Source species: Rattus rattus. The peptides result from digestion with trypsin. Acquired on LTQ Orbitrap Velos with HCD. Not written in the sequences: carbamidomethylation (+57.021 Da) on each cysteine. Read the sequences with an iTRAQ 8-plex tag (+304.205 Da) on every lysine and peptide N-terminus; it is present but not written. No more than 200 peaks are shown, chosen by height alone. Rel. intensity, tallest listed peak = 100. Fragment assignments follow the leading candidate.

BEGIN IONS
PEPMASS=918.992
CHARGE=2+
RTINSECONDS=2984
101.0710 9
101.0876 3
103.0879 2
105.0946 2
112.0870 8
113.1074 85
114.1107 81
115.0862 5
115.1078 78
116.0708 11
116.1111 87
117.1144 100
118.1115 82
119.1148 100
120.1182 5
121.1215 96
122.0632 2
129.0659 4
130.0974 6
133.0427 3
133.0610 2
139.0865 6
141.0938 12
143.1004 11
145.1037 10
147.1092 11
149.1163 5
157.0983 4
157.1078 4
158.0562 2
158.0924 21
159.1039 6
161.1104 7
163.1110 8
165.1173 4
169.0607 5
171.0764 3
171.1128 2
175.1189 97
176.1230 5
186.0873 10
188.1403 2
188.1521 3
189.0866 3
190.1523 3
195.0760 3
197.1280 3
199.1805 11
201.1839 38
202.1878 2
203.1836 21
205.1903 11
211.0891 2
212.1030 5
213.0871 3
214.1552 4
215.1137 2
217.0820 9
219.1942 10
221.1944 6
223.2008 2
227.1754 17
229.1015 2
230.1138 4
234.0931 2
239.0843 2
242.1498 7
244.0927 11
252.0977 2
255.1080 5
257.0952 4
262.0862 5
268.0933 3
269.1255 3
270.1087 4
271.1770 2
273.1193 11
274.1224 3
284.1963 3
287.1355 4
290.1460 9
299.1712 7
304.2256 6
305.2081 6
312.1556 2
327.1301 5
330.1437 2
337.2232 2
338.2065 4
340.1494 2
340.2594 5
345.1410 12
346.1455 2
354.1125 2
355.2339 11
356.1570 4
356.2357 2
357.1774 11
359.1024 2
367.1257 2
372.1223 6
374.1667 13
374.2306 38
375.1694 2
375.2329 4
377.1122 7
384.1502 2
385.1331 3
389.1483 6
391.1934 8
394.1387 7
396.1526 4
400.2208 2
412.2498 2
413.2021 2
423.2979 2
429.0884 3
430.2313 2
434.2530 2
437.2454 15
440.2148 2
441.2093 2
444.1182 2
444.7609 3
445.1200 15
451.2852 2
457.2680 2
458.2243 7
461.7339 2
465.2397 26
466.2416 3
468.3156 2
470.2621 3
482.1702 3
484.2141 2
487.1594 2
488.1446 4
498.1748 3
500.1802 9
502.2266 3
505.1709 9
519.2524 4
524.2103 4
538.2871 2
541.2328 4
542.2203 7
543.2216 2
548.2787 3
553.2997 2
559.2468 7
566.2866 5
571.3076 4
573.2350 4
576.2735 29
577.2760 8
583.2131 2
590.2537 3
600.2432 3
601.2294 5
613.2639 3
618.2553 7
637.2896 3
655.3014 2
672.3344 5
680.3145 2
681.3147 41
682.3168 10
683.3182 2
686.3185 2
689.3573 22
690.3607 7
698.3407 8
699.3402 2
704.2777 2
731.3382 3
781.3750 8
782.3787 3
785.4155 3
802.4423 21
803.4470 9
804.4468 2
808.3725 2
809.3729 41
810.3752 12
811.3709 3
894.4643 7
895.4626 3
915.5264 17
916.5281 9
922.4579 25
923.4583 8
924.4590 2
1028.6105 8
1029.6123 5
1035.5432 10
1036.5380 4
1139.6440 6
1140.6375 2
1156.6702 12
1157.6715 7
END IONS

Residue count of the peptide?
It contains 13 residues.

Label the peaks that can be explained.
y1 +R at 175.1189 | y2 +D at 290.1460 | y3 +T at 391.1934 | y4 +Q at 519.2524 | y5 +G at 576.2735 | y6 +L at 689.3573 | y7 +L at 802.4423 | y8 +L at 915.5264 | y9 +L at 1028.6105 | y10 +Q at 1156.6702 | b1 +C at 465.2397 | b2 +T at 566.2866 | b3 +D at 681.3147 | b4 +Q at 809.3729 | b5 +L at 922.4579 | b6 +L at 1035.5432 | y1-H2O at 157.1078 | y1-NH3 at 158.0924 | y2-NH3 at 273.1193 | y3-NH3 at 374.1667 | y4-NH3 at 502.2266 | y5-NH3 at 559.2468 | y6-NH3 at 672.3344 | y7-NH3 at 785.4155 | y10-NH3 at 1139.6440 | b2-H2O at 548.2787 | a1 at 437.2454 | a4 at 781.3750 | a5 at 894.4643 | internal LG at 171.1128 | internal GQ at 186.0873 | internal TD-CO at 189.0866 | internal LL-CO at 199.1805 | internal QT-H2O at 212.1030 | internal QL-CO at 214.1552 | internal TD at 217.0820 | internal LL at 227.1754 | internal QT at 230.1138 | internal QL at 242.1498 | internal DQ at 244.0927 | internal GQT-H2O at 269.1255 | internal LLG at 284.1963 | internal GQT at 287.1355 | internal LGQ at 299.1712 | internal TDQ-H2O at 327.1301 | internal LLL at 340.2594 | internal TDQ at 345.1410 | internal QLL at 355.2339 | internal DQL at 357.1774 | internal LGQT at 400.2208 | internal LLGQ at 412.2498 | internal TDQL at 458.2243 | internal QLLL at 468.3156 | internal DQLL at 470.2621 | imm. Q at 101.0710 | imm. R-NH3 at 112.0870 | imm. C(cam) at 133.0427 | whole tag at 305.2081 | reporter at 113.1074 | reporter at 114.1107 | reporter at 115.1078 | reporter at 116.1111 | reporter at 117.1144 | reporter at 118.1115 | reporter at 119.1148 | reporter at 120.1182 | reporter at 121.1215 | y1 13C at 176.1230 | y2-NH3 13C at 274.1224 | internal TDQ 13C at 346.1455 | internal QLL 13C at 356.2357 | y3-NH3 13C at 375.1694 | b1 13C at 466.2416 | y5 13C at 577.2760 | b3 13C at 682.3168 | b3 13C2 at 683.3182 | y6 13C at 690.3607 | a4 13C at 782.3787 | y7 13C at 803.4470 | y7 13C2 at 804.4468 | b4 13C at 810.3752 | b4 13C2 at 811.3709 | a5 13C at 895.4626 | y8 13C at 916.5281 | b5 13C at 923.4583 | b5 13C2 at 924.4590 | y9 13C at 1029.6123 | b6 13C at 1036.5380 | y10-NH3 13C at 1140.6375 | y10 13C at 1157.6715

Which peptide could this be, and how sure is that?
CTDQLLLLGQTDR, probability 0.99

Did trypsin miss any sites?
No missed cleavages.

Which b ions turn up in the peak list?
b1, b2, b3, b4, b5 and b6.